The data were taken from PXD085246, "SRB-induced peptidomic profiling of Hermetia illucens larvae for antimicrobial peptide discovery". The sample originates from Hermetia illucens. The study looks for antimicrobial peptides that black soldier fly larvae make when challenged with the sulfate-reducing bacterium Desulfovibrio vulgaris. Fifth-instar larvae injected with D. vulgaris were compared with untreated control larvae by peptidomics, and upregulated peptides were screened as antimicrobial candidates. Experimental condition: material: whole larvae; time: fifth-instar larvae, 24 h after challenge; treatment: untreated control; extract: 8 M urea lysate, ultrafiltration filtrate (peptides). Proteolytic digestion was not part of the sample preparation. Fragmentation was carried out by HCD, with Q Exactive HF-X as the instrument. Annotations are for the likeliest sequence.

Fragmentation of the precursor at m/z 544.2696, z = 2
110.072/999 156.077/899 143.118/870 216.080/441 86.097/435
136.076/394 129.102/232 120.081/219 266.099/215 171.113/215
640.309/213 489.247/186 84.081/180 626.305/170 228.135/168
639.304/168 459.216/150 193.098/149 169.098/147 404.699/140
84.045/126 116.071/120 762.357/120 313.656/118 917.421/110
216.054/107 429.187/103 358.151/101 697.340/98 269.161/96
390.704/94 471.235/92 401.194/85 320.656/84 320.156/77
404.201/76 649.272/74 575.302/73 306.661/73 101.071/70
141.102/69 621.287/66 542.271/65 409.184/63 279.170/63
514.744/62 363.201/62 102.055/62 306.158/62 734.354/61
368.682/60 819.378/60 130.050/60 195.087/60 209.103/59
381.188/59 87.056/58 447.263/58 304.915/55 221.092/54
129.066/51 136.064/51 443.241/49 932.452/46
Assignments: 156.077 (y1) | 269.161 (y2) | 489.247 (y4) | 626.305 (y5) | 313.656 (y5^2) | 697.340 (y6) | 917.421 (y8) | 459.216 (y8^2) | 171.113 (b2) | 228.135 (b3) | 819.378 (b8) | 471.235 (y4-H2O) | 143.118 (a2) | 193.098 (GY-CO internal) | 195.087 (HG internal) | 209.103 (AH internal) | 221.092 (GY internal) | 358.151 (HGY internal) | 429.187 (GYAH internal) | 86.097 (Imm-L/I) | 110.072 (Imm-H) | 136.076 (Imm-Y)
Assignment: GIGYAHGYLH
Certainty: 0.99
Mods: none
Formula: C51H70N14O13
Theoretical neutral mass: 1086.5247 Da
Matched intensity: 56%
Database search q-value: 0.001
Source protein: Uncharacterized protein (HERILL_LOCUS5718, A0A7R8UMG2)